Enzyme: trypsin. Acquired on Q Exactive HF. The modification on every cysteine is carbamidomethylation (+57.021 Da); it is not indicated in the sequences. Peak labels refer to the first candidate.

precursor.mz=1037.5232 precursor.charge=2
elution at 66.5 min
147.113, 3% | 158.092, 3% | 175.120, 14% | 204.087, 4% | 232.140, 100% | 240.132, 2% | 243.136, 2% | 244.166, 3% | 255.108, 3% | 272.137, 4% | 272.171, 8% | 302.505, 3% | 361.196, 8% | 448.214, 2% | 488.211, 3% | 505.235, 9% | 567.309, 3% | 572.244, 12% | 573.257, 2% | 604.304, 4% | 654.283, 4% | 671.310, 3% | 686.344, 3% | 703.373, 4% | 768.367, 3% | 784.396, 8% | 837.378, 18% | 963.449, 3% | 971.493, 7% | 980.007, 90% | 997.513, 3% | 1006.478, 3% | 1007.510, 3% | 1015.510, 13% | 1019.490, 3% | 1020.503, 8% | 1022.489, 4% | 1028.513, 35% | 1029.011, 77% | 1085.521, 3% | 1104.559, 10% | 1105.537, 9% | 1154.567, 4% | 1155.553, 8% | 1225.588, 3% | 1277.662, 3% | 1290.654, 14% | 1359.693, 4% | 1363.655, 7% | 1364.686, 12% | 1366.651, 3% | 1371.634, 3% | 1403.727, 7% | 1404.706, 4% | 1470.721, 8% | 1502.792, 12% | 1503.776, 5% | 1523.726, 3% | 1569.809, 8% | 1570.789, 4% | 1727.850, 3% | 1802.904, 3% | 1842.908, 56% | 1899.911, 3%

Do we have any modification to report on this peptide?
No, there is none to report.

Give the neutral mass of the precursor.
Taking the proton mass 1.00728 off the m/z and then multiplying by 2 gives 2073.032 Da.

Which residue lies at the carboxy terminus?
Arginine [R].

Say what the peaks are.
175.120 y_1 +R; 232.140 y_2 +G; 448.214 y_4 +TD; 505.235 y_5 +G; 604.304 y_6 +V; 703.373 y_7 +V; 1104.559 y_11; 1290.654 y_12 +W; 1403.727 y_13 +L; 1502.792 y_14 +V; 1802.904 y_17 +NGE; 980.007 y_18²⁺ +R; 272.137 b_2 +DR; 572.244 b_5 +NGE; 671.310 b_6 +V; 784.396 b_7 +L; 686.344 b_12²⁺; 1470.721 b_13 +V; 1569.809 b_14 +V; 1727.850 b_16 +GT; 1842.908 b_17 +D; 1899.911 b_18 +G; 158.092 y_1-NH3; 488.211 y_5-NH3; 971.493 y_18-NH3²⁺; 255.108 b_2-NH3; 654.283 b_6-NH3; 1028.513 precursor-H2O²⁺; 1029.011 precursor-NH3²⁺

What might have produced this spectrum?
- DRNGEVLWNTSVVVGTDGR	near certain

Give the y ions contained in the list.
y1, y2, y4, y5, y6, y7, y11, y12, y13, y14, y17 and y18.